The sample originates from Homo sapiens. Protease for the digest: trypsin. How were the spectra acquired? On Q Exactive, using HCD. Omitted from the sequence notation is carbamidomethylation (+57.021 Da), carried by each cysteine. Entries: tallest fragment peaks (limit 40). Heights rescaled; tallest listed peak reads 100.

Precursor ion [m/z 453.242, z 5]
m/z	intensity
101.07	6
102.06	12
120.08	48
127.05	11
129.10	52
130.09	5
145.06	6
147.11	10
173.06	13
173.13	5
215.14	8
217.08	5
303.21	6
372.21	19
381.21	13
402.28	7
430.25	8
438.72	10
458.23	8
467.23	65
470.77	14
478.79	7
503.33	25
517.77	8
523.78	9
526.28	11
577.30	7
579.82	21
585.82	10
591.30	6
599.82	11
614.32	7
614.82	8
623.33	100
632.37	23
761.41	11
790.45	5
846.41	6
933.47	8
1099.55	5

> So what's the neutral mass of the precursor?
Applying (m/z − 1.00728) × 5 yields 2261.174 Da.

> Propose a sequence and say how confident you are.
ELKPTKPM(+15.99)QFLGDEETVRK
Conf.: very strong
Not ruled out: none found

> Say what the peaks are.
y1 at 147.11, y2 at 303.21, y3 at 402.28, y4 at 503.33, y5 at 632.37, y6 at 761.41, y6(2+) at 381.21, y7(2+) at 438.72, y8 at 933.47, y8(2+) at 467.23, y9(2+) at 523.78, y1-H2O at 129.10, y1-NH3 at 130.09, y6-H2O(2+) at 372.21, y8-H2O(2+) at 458.23, b9-H2O(2+) at 526.28, b10-H2O(2+) at 599.82, a1 at 102.06, a2 at 215.14, int GD-CO at 145.06, int GD at 173.06, immonium Q at 101.07, immonium F at 120.08